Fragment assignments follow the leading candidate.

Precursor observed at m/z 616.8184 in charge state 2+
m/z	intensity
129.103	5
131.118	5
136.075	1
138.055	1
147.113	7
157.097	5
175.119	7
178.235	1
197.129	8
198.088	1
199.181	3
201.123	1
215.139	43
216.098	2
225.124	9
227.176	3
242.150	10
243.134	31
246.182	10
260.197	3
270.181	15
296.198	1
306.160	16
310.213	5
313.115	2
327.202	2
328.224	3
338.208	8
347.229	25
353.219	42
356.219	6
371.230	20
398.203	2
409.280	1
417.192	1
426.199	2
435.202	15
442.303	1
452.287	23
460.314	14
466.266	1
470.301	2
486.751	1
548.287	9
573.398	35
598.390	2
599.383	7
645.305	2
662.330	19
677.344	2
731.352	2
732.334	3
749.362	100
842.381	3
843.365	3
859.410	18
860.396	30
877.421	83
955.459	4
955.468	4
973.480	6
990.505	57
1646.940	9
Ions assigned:
175.119,y1
306.160,y2
435.202,y3
548.287,y4
662.330,y5
749.362,y6
877.421,y7
990.505,y8
243.134,b2
356.219,b3
417.192,y3-H2O
645.305,y5-NH3
731.352,y6-H2O
732.334,y6-NH3
859.410,y7-H2O
860.396,y7-NH3
973.480,y8-NH3
486.751,y8-H2O^2
225.124,b2-H2O
338.208,b3-H2O
466.266,b4-H2O
215.139,a2
328.224,a3
198.088,internal-QS-H2O
199.181,internal-LL-CO
216.098,internal-QS
227.176,internal-LL
242.150,internal-LQ
Best candidate: ELLQSNIEMR
Assignment confidence: 99%
Theoretical neutral mass: 1231.6231 Da; Precursor error: -0.7 ppm; Explained intensity: 64%; Backbone bonds with an ion: 8 of 9; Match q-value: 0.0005; Organism: Trichoplusia ni; Measured neutral mass: 1231.622 Da

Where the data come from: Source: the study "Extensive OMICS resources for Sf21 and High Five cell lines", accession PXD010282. The study's record names Spodoptera frugiperda and Trichoplusia ni. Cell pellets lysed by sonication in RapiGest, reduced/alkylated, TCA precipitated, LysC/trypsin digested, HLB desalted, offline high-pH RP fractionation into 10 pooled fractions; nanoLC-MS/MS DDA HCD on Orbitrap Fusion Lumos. Sample conditions: strain: High Five; material: cells; extract: tryptic peptides, high pH reversed-phase prefractionated; method: MaxQuant Andromeda peak list, HCD FTMS. Enzymatic digestion was performed using trypsin. The peak lists were processed by MaxQuant, which moves fragments of known charge to their 1+ m/z.